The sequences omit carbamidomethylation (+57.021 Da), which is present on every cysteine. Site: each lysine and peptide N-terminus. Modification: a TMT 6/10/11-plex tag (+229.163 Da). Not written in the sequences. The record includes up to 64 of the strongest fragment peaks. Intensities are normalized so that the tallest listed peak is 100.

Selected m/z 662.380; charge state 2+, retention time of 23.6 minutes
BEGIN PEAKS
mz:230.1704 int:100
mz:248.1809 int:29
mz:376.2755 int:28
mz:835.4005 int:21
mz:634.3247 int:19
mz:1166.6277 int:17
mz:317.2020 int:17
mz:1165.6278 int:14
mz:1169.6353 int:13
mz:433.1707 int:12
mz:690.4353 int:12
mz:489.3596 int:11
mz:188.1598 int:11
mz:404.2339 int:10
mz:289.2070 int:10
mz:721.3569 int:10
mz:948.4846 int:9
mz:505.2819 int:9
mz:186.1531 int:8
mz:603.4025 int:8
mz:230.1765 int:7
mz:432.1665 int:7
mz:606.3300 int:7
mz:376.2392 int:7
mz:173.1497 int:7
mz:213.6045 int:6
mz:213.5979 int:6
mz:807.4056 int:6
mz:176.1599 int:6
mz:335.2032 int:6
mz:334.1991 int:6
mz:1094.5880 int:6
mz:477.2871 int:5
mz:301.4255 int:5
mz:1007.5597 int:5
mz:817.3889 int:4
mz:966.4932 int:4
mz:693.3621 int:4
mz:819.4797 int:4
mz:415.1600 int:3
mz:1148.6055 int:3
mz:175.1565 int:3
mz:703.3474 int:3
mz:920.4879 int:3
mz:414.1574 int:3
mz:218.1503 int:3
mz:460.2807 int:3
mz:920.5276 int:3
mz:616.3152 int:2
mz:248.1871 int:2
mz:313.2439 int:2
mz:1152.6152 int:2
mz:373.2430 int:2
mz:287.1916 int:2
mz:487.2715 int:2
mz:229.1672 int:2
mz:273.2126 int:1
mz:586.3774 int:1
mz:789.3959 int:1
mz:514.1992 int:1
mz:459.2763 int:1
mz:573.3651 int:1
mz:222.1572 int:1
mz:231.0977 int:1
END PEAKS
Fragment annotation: 376.2755: y1 +K, 489.3596: y2 +L, 603.4025: y3 +N, 690.4353: y4 +S, 819.4797: y5 +E, 920.5276: y6 +T, 1007.5597: y7 +S, 317.2020: b1 +S, 404.2339: b2 +S, 505.2819: b3 +T, 634.3247: b4 +E, 721.3569: b5 +S, 835.4005: b6 +N, 948.4846: b7 +L, 586.3774: y3-NH3, 487.2715: b3-H2O, 616.3152: b4-H2O, 703.3474: b5-H2O, 817.3889: b6-H2O, 289.2070: a1, 376.2392: a2, 477.2871: a3, 606.3300: a4, 693.3621: a5, 807.4056: a6, 920.4879: a7, 230.1704: intact tag
Possible identities: {"SSTESNLK": "99%"}
Chemical formula: C50[13C]8H100N12[15N]2O20
Theoretical neutral mass: 1322.7447 Da
Share of listed intensity explained: 60%
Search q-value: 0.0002
From protein: SAM and SH3 domain-containing protein 1 (Sash1, P59808)
Neutral mass: 1322.745 Da

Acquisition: Derived from Mus musculus. Sample conditions: run type: fraction series; material: hippocampus; time: 12 months of age; extract: RIPA-insoluble fraction (8 M urea, 2% SDS); tmt mix: wild type and N40K transgenic; fraction: 36. For digestion, trypsin was used. Run on Q Exactive HF, fragmented with HCD.